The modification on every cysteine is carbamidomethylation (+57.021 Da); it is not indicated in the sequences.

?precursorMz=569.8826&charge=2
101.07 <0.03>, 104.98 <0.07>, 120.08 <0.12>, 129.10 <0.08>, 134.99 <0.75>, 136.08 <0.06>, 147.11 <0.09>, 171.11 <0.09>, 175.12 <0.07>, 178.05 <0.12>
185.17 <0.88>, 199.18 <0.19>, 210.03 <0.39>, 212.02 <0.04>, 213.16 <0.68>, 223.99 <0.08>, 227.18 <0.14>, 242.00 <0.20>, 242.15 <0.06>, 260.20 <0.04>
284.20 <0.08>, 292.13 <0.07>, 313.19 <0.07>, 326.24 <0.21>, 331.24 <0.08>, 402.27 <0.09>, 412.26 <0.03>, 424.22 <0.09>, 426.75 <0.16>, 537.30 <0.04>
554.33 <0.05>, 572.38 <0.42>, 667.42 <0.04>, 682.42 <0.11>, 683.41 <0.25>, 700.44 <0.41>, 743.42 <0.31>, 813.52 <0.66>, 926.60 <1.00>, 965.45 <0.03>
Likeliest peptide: VILLQGLAALK, probability 99%
PTMs: none
Elemental formula: C54H99N13O13
Calculated mass: 1137.7485 Da
Mass error: +1.9 ppm
Share of listed intensity explained: 66%
Bond coverage: 8 of 10
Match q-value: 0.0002
Protein: Uncharacterized protein (ACA1_069170, L8HEY5)
Protein's organism: Acanthamoeba castellanii
Order not shown by the fragments: V1-I2, G6-L7
Marked peaks:
imm. Q: 101.07
y1-H2O: 129.10
y1: 147.11
internal GL: 171.11
a2: 185.17
internal IL-CO: 199.18
b2: 213.16
internal IL: 227.18
internal LQ: 242.15
y2: 260.20
internal GLAA: 313.19
b3: 326.24
y3: 331.24
y4: 402.27
internal LLQG: 412.26
y6: 572.38
y7-NH3: 683.41
y7: 700.44
y8: 813.52
y9: 926.60

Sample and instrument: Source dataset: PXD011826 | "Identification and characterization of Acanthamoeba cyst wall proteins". The sample material stems from Acanthamoeba castellanii str. Neff. Conditions of this sample: strain: Neff; material: purified mature cyst walls. The proteins had been digested by trypsin.